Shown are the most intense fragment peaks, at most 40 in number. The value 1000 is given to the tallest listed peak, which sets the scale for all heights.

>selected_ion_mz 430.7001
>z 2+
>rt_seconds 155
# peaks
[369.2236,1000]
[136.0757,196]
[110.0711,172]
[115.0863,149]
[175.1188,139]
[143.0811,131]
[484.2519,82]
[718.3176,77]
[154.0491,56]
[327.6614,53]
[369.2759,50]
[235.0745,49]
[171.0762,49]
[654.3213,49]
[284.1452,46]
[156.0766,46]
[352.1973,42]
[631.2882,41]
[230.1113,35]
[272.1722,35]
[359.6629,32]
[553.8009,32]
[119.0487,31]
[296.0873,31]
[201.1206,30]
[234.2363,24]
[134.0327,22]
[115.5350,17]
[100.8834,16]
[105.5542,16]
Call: AASM[+15.9949]DPPR
Posterior probability: 99%
Runners-up: none
Formula: C34H57N11O13S
Precursor error: -0.2 ppm
Matched intensity: 70%
Bonds covered: 6 of 7
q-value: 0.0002
Residues whose order the peaks leave open: none
Matched peaks:
ion	m/z
a2	115.0863
b2	143.0811
y1	175.1188
b3	230.1113
int. SM[+15.9949]	235.0745
y2	272.1722
y6-CH4SO²⁺	327.6614
y3-NH3	352.1973
y6²⁺	359.6629
y3	369.2236
y4	484.2519
y5	631.2882
y6-CH4SO	654.3213
y6	718.3176

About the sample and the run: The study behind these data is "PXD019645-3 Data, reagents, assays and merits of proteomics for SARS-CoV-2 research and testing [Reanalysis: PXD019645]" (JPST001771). Experimental condition: material: cells. Digestion enzyme: trypsin. Source instrument: Orbitrap Fusion Lumos.